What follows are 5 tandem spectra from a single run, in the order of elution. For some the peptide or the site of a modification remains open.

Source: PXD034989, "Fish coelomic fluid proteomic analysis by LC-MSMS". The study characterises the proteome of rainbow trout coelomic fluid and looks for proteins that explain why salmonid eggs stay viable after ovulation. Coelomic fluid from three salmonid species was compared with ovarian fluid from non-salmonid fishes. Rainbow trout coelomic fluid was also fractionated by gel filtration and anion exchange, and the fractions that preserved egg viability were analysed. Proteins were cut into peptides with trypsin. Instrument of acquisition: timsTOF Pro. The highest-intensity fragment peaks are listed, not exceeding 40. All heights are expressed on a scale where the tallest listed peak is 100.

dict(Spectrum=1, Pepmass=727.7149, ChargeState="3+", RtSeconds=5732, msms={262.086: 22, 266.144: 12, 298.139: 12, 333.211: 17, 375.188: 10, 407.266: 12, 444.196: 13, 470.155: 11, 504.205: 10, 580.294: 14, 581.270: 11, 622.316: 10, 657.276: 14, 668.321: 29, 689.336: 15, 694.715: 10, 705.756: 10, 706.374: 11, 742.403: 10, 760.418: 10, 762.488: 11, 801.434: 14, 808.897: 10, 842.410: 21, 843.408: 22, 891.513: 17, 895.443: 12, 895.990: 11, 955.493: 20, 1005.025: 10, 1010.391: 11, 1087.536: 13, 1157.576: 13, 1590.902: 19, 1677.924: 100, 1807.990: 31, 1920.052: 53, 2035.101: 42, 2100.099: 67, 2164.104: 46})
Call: M[+15.9949]NLESEIESLKEELIFLK [90%]
Mods: oxidation on M1; Elemental formula: C97H161N21O33S; Calculated mass: 2180.1286 Da; Matched intensity: 30%; Bonds covered: 6 of 17
Ions assigned: 1677.924 y14, 1920.052 y16, 262.086 b2, 1590.902 y13, 891.513 y7, 407.266 y3, 762.488 y6, 504.205 b4

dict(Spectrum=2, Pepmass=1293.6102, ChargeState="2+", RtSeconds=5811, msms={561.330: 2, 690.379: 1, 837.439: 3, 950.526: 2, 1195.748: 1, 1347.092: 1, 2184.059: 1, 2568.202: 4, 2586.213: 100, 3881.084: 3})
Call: VSTDGEDQTASDLAM[+15.9949]VLFETATLR [60%]
Ions assigned: 2586.213 parent, 837.439 y7, 950.526 y8, 561.330 y5, 2184.059 y20, 690.379 y6

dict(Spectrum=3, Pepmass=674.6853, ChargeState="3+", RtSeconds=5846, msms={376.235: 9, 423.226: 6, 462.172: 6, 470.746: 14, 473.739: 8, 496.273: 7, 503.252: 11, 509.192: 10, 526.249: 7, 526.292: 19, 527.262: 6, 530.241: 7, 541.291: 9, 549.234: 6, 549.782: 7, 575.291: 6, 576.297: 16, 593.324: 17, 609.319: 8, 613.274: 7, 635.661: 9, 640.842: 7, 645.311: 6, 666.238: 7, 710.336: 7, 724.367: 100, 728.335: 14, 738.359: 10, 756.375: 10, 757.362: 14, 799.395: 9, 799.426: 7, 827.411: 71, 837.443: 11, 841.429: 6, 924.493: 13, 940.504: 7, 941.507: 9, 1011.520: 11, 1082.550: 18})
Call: VPVTETEALASSLMGIFEK [99%]
Mods: none; Elemental formula: C90H148N20O30S; Calculated mass: 2021.0391 Da; Matched intensity: 60%; Bonds covered: 10 of 18
Ions assigned: 724.367 y6, 827.411 b8, 526.292 b5, 1082.550 y10, 593.324 y5, 576.297 y5-NH3, 924.493 y8, 1011.520 b10, 837.443 y7, 756.375 b7, 738.359 b7-H2O, 609.319 b6-H2O, 940.504 b9, 423.226 y3

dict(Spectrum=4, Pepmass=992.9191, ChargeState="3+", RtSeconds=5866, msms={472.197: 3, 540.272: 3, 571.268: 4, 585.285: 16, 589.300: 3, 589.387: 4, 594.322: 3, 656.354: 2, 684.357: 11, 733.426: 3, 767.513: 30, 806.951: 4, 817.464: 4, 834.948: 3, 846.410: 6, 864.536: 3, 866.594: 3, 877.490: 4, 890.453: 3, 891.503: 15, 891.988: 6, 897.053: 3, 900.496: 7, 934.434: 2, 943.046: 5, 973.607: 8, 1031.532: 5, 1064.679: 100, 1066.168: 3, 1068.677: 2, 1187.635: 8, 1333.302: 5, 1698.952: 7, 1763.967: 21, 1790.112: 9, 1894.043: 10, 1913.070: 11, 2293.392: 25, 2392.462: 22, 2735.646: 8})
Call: IEADGVVYALRPLTLSTLPTVPLVIVAR [90%]
Mods: none; Elemental formula: C138H234N34O38; Calculated mass: 2975.7423 Da; Matched intensity: 69%; Bonds covered: 8 of 27
Ions assigned: 1064.679 y10, 767.513 y7, 2293.392 y21, 2392.462 y22, 585.285 b6, 684.357 b7, 1913.070 b18, 1790.112 y17, 1187.635 b11, 973.607 y18 2+, 900.496 b17 2+, 1698.952 b16, 891.988 b17-NH3 2+, 1031.532 b10, 589.387 y11 2+, 594.322 b11 2+

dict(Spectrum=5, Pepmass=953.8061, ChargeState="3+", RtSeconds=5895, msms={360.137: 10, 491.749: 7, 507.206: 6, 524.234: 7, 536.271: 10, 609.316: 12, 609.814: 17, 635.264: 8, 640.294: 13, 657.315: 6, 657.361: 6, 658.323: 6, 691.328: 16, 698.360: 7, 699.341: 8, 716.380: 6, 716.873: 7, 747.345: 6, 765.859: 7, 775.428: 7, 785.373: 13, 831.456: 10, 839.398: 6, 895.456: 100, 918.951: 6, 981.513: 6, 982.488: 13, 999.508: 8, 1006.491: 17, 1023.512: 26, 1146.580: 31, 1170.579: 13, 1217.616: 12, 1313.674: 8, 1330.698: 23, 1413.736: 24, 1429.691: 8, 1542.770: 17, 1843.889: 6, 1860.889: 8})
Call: LSDNNIQTIFAITEEFQPVYM[+15.9949]ELK [90%]
Mods: oxidation on M21; Elemental formula: C129H199N29O42S; Calculated mass: 2858.4048 Da; Matched intensity: 73%; Bonds covered: 11 of 23
Ions assigned: 895.456 y7, 1146.580 b10, 1023.512 y8, 1413.736 b13-H2O, 1330.698 b12, 1542.770 b14-H2O, 1006.491 y8-NH3, 640.294 b6-NH3, 785.373 b7, 982.488 b9-NH3, 1170.579 y9, 1217.616 b11, 831.456 y7-CH4SO, 360.137 TEE internal, 536.271 y4, 699.341 y5, 999.508 b9, 1313.674 b12-NH3, 1860.889 y15, 981.513 b9-H2O, 1843.889 y15-NH3, 657.315 b6, 507.206 TEEF internal